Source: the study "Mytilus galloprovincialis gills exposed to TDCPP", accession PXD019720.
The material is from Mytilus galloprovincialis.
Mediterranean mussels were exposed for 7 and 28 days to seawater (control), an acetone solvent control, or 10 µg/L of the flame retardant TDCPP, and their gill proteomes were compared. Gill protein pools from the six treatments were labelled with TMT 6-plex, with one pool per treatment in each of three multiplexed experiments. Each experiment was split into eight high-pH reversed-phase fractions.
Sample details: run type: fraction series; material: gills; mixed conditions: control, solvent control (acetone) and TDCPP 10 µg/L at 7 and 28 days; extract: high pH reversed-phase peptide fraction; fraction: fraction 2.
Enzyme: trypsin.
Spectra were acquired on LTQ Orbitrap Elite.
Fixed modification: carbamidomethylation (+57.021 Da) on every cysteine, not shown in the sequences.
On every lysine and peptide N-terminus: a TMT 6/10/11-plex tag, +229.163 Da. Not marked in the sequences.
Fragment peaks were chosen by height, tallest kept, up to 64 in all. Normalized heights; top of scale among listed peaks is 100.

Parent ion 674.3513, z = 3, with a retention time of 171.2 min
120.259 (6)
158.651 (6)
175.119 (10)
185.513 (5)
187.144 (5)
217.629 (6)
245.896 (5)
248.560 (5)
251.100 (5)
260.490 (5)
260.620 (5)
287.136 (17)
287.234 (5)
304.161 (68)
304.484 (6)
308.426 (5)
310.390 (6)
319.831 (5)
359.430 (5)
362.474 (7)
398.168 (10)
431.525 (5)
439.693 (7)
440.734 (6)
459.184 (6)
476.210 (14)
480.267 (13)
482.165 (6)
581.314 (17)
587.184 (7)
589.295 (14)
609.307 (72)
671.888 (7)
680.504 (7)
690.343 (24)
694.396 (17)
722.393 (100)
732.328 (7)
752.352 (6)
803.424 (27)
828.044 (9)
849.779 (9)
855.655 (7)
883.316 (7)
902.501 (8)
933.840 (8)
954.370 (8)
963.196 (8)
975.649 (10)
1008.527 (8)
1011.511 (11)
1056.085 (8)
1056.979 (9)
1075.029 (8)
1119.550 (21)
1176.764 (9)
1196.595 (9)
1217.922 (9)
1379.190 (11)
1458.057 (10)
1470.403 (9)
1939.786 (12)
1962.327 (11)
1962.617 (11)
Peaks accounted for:
175.119  y1 +R
304.161  y2 +E
476.210  y4 +GD
589.295  y5 +I
690.343  y6 +T
803.424  y7 +I
902.501  y8 +V
480.267  b2 +SY
609.307  b3 +E
722.393  b4 +L
1119.550  b8
287.136  y2-NH3
459.184  y4-NH3
581.314  a3
694.396  a4
398.168  internal PDGQ
Rank 1: SYELPDGQVITIGDER
Confidence: 99%
Formula: C85[13C]4H142N21[15N]O31
Monoisotopic mass: 2020.0316 Da
Matched intensity: 56%
Backbone bonds with an ion: 10 of 15
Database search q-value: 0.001
Source protein: Actin (MGAL_10B057782, A0A8B6E8X9)
Position in protein: 13-28
Residues whose order the peaks leave open: S1-Y2, P5-Q8, G13-D14